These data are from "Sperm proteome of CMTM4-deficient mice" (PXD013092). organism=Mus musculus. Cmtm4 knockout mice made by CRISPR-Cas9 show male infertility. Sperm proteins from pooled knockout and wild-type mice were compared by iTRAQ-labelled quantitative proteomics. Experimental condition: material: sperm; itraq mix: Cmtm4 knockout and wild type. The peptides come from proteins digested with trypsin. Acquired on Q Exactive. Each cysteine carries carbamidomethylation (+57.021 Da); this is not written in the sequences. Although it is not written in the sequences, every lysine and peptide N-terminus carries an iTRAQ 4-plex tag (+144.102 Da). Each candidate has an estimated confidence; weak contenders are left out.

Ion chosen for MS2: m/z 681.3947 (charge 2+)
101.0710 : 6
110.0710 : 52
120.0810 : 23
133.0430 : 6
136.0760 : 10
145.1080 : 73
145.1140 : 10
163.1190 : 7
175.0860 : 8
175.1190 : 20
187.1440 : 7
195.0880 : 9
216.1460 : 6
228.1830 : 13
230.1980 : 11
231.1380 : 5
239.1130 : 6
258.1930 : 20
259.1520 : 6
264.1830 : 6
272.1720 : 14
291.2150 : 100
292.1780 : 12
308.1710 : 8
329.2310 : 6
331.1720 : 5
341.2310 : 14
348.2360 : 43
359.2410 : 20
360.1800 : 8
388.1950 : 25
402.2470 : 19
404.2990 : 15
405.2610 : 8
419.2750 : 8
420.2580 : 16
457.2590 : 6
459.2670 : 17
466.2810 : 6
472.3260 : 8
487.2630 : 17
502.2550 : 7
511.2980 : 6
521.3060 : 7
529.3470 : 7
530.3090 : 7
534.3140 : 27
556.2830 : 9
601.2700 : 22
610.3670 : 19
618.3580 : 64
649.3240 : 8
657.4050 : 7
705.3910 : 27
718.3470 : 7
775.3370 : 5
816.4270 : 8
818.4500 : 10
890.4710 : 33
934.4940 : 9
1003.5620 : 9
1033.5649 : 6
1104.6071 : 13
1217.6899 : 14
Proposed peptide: ITIGQSPTEK, 99%
Modified residues: only the fixed ones
Formula: C54[13C]6H104N14[15N]2O19
Monoisotopic mass: 1360.7806 Da
Share of listed intensity explained: 46%
Bond coverage: 9 of 9
Protein: C-1-tetrahydrofolate synthase, cytoplasmic (Mthfd1, Q922D8)
Position in protein: 544-553
Taxon: Mus musculus
Order not fixed by the main ion series: none
Fragment assignments: 101.0710 (Imm-Q), 145.1080 (whole tag), 230.1980 (a1), 258.1930 (b1), 291.2150 (y1), 341.2310 (b2-H2O), 359.2410 (b2), 402.2470 (y2-H2O), 420.2580 (y2), 472.3260 (b3), 521.3060 (y3), 529.3470 (b4), 618.3580 (y4), 657.4050 (b5), 705.3910 (y5), 816.4270 (y6-NH3), 890.4710 (y7), 1003.5620 (y8), 1104.6071 (y9)